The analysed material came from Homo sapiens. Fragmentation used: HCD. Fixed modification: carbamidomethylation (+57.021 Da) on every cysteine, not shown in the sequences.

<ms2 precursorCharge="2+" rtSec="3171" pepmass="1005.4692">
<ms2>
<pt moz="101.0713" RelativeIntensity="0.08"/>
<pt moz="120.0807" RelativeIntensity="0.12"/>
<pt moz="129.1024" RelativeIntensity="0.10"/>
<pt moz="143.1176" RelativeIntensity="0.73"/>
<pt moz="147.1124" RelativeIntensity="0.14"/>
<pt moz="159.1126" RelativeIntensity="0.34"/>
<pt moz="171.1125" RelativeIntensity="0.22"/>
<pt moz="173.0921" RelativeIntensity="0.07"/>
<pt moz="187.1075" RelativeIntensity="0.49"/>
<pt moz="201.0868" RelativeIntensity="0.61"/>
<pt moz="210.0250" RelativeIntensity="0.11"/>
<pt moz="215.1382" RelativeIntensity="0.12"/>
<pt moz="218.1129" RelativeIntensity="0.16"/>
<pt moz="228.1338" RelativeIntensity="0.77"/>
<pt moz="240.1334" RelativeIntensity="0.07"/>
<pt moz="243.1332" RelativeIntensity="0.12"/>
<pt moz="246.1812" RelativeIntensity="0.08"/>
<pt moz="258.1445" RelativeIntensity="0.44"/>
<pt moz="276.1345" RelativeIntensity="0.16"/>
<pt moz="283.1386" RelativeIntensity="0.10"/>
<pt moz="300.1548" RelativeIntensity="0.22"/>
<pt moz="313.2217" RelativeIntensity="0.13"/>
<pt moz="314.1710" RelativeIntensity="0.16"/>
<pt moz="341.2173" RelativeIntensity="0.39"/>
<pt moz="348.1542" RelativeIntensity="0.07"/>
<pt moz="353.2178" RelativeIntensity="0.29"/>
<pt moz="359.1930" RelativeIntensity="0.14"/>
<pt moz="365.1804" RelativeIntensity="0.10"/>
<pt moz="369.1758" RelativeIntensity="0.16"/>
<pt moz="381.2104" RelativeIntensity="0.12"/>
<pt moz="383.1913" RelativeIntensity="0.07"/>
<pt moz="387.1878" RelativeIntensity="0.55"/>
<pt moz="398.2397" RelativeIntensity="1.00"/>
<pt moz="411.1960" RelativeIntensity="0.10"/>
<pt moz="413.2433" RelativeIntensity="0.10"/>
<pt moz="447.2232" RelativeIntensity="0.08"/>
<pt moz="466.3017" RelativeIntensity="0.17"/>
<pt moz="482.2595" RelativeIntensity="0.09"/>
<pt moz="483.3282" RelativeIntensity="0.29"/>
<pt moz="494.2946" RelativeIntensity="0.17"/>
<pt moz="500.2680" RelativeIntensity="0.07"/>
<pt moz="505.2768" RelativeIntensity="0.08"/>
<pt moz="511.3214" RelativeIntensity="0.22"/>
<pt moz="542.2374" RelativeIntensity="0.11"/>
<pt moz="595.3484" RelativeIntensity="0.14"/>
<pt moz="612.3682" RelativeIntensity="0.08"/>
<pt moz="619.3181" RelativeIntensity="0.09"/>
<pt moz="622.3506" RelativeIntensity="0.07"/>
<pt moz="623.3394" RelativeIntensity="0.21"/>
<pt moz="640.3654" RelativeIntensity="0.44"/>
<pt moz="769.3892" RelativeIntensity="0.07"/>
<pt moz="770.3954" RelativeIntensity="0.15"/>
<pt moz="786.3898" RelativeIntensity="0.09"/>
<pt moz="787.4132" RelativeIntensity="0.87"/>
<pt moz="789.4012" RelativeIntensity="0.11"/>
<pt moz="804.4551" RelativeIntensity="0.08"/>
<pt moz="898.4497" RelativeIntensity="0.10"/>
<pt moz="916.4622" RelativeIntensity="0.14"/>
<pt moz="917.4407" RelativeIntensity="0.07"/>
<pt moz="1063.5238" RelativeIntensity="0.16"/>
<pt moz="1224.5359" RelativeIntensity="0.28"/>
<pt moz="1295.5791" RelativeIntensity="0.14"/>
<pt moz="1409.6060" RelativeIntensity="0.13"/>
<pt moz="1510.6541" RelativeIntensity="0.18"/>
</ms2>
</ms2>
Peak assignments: 147.11 y1 +K | 246.18 y2 +V | 505.28 y4 +QM | 619.32 y5 +N | 787.41 y7 +PA | 916.46 y8 +E | 1063.52 y9 +F | 1409.61 y12 +N(deam)AC | 1510.65 y13 +T | 187.11 b2 +SV | 258.14 b3 +A | 387.19 b4 +E | 500.27 b5 +I | 129.10 y1-H2O | 770.40 y7-NH3 | 898.45 y8-H2O | 240.13 b3-H2O | 369.18 b4-H2O | 482.26 b5-H2O | 159.11 a2 | 359.19 a4 | 283.14 int(PAN) | 300.15 int(VAE) | 314.17 int(AEI) | 411.20 int(PANQ) | 542.24 int(PANQM) | 101.07 immonium Q | 120.08 immonium F
Assignment: SVAEITN(deam)ACFEPANQMVK
Confidence: near certain, 99%
Modified residues: deamidation on N7
Calculated monoisotopic mass: 2008.9234 Da
Observed mass: 2008.924 Da
Order not fixed by the main ion series: S1-V2, N7-C9, P12-A13, Q15-M16